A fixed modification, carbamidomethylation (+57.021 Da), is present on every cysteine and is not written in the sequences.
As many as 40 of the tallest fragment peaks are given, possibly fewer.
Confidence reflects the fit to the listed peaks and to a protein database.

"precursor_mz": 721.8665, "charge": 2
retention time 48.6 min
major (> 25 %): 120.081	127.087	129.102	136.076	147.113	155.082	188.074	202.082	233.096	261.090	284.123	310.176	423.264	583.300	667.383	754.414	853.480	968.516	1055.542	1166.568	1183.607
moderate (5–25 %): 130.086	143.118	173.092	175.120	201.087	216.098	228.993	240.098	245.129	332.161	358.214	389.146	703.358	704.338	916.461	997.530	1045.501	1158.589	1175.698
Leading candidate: SNMLTWRPYFK
Reliability: probable
Also possible: none close
Calculated monoisotopic mass: 1441.7176 Da
Measured neutral mass: 1441.718 Da
Order not shown by the fragments: S1-N2, M3-L4, T5-F10
Ions assigned: imm(F) at 120.081, y1-H2O at 129.102, y1-NH3 at 130.086, imm(Y) at 136.076, y1 at 147.113, b2 at 202.082, y7 at 997.530

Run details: The protein sample was treated with trypsin for digestion. Mass spectrometer: Orbitrap Exploris 480. Fragmentation method: HCD.